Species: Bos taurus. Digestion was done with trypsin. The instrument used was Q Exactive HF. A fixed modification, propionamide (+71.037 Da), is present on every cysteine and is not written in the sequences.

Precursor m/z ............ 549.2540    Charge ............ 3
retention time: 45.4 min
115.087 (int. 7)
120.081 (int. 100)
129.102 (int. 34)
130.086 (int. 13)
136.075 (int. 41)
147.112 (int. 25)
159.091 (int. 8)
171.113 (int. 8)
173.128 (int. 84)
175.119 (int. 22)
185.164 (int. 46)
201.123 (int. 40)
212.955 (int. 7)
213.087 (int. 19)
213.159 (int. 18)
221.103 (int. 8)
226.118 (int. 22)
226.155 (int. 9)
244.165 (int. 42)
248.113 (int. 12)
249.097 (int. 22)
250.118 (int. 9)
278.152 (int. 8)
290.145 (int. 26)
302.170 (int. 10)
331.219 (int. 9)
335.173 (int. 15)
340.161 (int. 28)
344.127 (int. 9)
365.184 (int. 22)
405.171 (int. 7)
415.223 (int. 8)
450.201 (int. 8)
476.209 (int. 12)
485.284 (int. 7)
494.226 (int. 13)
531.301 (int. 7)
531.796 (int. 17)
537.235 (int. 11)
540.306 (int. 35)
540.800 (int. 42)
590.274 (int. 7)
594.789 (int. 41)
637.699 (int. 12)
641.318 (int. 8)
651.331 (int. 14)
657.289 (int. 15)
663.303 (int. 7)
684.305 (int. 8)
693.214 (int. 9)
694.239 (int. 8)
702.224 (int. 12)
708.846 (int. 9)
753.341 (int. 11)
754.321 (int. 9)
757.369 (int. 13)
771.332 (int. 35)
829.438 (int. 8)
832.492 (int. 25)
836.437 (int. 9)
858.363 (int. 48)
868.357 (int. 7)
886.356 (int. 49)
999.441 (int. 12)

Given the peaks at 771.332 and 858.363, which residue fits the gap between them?
Gap 87.031: serine (S), residue mass 87.032.

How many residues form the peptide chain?
Its length is 14 residues.

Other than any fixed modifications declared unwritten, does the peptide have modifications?
No, none.

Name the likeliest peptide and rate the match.
1) TVTPQNFSNYESMK	high

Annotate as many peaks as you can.
y1 +K at 147.112 | y2 +M at 278.152 | y3 +S at 365.184 | y4 +E at 494.226 | y5 +Y at 657.289 | y6 +N at 771.332 | y7 +S at 858.363 | b2 +TV at 201.123 | b3 +T at 302.170 | b6 +PQN at 641.318 | y1-H2O at 129.102 | y1-NH3 at 130.086 | a2 at 173.128 | int PQN at 340.161 | imm F at 120.081 | imm Y at 136.075

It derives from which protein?
medium-chain acyl-CoA ligase (ACSM3, F1MES1), residues 34 to 47.

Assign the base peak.
m/z 120.081 is assigned as imm F, that is, the immonium ion of phenylalanine.

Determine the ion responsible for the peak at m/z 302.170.
The peak at m/z 302.170 belongs to b3, i.e. the first 3 residues (TVT), charge 1+.

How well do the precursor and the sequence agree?
The calculated value is m/z 549.2557, and the resulting error is -3.2 ppm.